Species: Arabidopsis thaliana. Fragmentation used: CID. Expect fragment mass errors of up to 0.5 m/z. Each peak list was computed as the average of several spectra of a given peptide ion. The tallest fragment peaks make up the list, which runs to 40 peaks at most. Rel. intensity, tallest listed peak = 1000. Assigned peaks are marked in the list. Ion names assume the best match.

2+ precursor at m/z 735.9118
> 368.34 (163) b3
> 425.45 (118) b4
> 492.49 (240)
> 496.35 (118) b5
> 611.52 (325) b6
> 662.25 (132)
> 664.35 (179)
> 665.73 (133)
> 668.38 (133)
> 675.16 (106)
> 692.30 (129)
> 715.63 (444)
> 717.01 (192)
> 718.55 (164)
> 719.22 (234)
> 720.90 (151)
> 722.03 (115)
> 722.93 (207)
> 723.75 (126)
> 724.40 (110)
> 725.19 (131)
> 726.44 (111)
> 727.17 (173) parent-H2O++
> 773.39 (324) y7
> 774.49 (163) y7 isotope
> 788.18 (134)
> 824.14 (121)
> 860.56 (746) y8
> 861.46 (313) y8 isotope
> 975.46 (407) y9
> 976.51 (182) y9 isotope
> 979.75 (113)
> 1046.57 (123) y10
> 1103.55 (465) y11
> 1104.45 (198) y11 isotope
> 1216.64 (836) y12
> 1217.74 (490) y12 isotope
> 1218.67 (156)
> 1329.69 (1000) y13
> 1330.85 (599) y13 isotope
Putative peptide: [+28.0313]-LILGADSPAITESR, probability 99%
Mods: dimethylation on the N-terminus
Theoretical neutral mass: 1469.8090 Da
Share of listed intensity explained: 65%
Bond coverage: 7 of 13
Protein: Aspartate aminotransferase, cytoplasmic isozyme 1 (ASP2, P46645)
Position in protein: 85-98